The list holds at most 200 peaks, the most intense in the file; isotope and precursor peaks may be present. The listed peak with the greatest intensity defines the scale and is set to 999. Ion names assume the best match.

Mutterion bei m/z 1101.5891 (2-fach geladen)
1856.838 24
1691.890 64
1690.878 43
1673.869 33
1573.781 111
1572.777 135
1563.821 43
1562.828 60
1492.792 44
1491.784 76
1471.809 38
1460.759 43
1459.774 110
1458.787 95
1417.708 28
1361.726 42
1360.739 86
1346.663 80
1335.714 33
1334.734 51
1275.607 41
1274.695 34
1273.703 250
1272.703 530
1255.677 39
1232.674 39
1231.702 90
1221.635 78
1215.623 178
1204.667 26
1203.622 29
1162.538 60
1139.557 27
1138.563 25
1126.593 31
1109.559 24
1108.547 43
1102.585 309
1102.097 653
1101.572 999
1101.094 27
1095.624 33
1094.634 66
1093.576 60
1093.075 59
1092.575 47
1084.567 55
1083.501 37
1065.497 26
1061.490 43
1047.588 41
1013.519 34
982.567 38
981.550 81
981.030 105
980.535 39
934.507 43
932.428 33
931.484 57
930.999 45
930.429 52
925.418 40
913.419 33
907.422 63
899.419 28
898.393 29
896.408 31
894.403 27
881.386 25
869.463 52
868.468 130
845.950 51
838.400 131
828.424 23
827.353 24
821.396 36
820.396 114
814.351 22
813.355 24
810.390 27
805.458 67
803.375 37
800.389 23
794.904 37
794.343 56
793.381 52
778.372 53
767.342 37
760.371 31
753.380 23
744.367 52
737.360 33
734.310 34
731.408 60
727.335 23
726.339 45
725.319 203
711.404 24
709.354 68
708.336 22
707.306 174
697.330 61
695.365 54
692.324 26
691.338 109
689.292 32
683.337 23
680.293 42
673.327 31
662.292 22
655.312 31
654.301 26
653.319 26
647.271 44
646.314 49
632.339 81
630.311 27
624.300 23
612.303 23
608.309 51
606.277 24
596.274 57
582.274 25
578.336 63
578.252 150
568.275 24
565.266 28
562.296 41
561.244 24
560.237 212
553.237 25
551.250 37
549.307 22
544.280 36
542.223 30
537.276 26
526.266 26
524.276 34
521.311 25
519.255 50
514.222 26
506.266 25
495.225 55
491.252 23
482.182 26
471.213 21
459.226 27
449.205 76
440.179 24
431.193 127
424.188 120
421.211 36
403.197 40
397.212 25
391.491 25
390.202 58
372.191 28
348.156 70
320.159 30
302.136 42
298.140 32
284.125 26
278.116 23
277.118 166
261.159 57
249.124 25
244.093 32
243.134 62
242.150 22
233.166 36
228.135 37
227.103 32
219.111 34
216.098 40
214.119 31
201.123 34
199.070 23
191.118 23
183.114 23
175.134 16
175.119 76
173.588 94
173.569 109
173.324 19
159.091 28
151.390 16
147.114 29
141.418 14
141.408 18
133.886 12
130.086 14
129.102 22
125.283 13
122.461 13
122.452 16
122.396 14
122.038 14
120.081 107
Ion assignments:
m/z 175.119: y1 +R
m/z 519.255: y4 +QTD
m/z 632.339: y5 +L
m/z 731.408: y6 +V
m/z 868.468: y7 +H
m/z 981.550: y8 +I
m/z 1094.634: y9 +L
m/z 1231.702: y10 +H
m/z 1360.739: y11 +E
m/z 1491.784: y12 +M
m/z 1562.828: y13 +A
m/z 1690.878: y14 +Q
m/z 845.950: y14++
m/z 930.999: y16++ +GI
m/z 980.535: y17++ +V
m/z 243.134: b2 +LE
m/z 711.404: b7
m/z 1108.547: b10 +MEH
m/z 1221.635: b11 +L
m/z 1334.734: b12 +I
m/z 1673.869: y14-NH3
m/z 1203.622: b11-H2O
m/z 1092.575: precursor-H2O++
m/z 1093.075: precursor-H2O++ iso1
m/z 1093.576: precursor-H2O++ iso2
m/z 1109.559: b10 iso1
m/z 1492.792: y12 iso1
m/z 1563.821: y13 iso1
m/z 1691.890: y14 iso1
Suggested sequence: LEVGIQAMEHLIHVLQTDR, high
PTMs: none; Calculated mass: 2201.1627 Da; Mass error: +0.4 ppm; Explained intensity: 14%; Bonds covered: 14 of 18; Neutral mass: 2201.164 Da; Order not fixed by the main ion series: L1-E2, G4-I5, Q16-D18
Another precursor seems to contribute: VNESSLNWPQLENIGNFIK (2+, m/z 1101.56): y1 147.114, b2 214.119, y4 521.311, y5 578.336, b6 630.311, y7 805.458, y8 934.507, y9 1047.588, y11 1272.703, y12 1458.787

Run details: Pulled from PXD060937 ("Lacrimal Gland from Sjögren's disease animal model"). Organism of origin: Mus musculus. The sample: material: lacrimal gland; strain: NOR/LtJ (NOD-derived); health: Sjögren's disease model (dry eye); time: 38 weeks of age; extract: urea lysate, S-Trap tryptic digest. The sample was digested using trypsin. Instrument: Orbitrap Fusion ETD, HCD.